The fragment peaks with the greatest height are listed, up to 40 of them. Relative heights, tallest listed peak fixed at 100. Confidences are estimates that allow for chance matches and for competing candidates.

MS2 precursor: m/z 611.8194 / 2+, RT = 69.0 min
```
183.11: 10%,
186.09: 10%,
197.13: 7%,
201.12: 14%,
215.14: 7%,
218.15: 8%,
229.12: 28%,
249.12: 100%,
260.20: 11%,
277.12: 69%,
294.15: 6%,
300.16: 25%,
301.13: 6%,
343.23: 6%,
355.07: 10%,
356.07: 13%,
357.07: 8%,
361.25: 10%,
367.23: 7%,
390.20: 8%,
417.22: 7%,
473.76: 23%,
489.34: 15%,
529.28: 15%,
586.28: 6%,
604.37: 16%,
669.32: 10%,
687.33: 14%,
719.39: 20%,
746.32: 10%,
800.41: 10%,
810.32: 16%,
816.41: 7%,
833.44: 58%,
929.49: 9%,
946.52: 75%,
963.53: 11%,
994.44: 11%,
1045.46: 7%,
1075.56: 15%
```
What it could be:
1. FELNDDKTIK 0.99
Molecular formula: C54H87N13O19; Monoisotopic mass: 1221.6241 Da; Share of listed intensity explained: 66%; From protein: Zeta-carotene desaturase (CT1414, Q8KCK1); Protein positions: 237-246; Neutral mass: 1221.624 Da; Order not shown by the fragments: I9-K10
Peaks accounted for:
- 260.20: y2+
- 361.25: y3+
- 489.34: y4+
- 604.37: y5+
- 719.39: y6+
- 833.44: y7+
- 417.22: y7++
- 946.52: y8+
- 473.76: y8++
- 1075.56: y9+
- 277.12: b2+
- 390.20: b3+
- 343.23: y3-H2O+
- 816.41: y7-NH3+
- 929.49: y8-NH3+
- 529.28: y9-H2O++
- 249.12: a2+
- 197.13: internal-TI-H2O
- 215.14: internal-TI

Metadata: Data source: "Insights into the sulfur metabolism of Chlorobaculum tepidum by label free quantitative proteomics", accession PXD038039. Organism of origin: Chlorobaculum tepidum TLS. Recorded for this sample: material: whole cell lysate; time: 20 hours post incubation. Proteolysis was carried out with trypsin. Precursors were fragmented using HCD.